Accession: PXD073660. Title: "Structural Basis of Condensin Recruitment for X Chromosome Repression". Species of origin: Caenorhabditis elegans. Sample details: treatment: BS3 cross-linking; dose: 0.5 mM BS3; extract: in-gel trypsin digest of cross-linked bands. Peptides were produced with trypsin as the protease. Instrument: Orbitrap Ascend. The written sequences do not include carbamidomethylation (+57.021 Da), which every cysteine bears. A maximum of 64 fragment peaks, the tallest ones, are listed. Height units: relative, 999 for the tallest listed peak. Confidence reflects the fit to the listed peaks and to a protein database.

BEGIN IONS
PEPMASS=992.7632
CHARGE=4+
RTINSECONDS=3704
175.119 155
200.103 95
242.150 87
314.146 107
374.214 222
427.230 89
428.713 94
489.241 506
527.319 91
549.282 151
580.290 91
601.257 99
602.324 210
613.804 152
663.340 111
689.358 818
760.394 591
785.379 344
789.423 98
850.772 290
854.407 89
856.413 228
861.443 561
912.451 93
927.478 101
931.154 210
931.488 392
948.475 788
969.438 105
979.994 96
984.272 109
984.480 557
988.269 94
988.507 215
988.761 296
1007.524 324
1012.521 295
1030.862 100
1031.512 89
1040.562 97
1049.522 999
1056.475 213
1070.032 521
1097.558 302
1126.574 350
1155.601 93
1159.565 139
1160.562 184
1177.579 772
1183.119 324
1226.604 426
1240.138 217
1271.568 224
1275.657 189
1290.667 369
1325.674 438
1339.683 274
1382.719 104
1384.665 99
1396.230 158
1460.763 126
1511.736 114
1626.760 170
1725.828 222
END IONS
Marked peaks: none made
Match: no reliable match